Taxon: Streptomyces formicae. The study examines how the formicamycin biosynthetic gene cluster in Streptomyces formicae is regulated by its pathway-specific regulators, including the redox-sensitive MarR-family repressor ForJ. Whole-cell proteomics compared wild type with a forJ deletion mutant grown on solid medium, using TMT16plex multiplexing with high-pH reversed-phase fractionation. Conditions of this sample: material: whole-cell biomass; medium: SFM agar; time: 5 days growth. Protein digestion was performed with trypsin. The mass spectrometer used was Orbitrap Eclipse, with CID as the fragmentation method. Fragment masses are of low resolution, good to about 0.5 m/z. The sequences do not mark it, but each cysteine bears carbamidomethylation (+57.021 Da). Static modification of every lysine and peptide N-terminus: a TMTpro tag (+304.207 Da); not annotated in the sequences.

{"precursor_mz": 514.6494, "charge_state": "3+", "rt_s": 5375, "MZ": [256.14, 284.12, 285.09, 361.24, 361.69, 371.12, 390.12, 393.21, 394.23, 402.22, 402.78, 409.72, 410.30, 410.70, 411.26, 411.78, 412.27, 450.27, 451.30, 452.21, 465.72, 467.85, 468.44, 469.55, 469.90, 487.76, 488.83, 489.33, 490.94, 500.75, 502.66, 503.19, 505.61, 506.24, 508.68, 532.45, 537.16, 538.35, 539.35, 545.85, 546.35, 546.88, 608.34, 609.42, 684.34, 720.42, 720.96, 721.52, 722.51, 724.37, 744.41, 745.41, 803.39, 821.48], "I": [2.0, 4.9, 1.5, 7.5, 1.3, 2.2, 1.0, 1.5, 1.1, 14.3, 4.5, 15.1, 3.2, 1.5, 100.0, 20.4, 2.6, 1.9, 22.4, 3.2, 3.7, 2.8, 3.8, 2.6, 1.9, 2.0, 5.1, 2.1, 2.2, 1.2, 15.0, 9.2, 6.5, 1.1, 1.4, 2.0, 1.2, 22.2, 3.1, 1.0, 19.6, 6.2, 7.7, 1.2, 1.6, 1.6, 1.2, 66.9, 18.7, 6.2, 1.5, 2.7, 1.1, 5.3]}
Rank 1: GVFLPWSK
Estimated probability: 99%
Mass error: +0.1 ppm
Cleavages seen: 5 of 7
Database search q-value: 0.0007
Protein match: 2OG-Fe dioxygenase family protein (KY5_4561, A0A291QD02)
Precursor neutral mass: 1540.926 Da
Stretches of unproven order: G1-F3
Annotated peaks: 361.24 b4++, 402.22 y4-H2O++, 409.72 b5++, 411.26 y4++, 451.30 y1+, 452.21 y1+ M+1, 467.85 y5++, 502.66 b6++, 538.35 y2+, 539.35 y2+ M+1, 546.35 b7++, 608.34 b3+, 609.42 b3+ M+1, 721.52 b4+, 722.51 b4+ M+1, 724.37 y3+, 821.48 y4+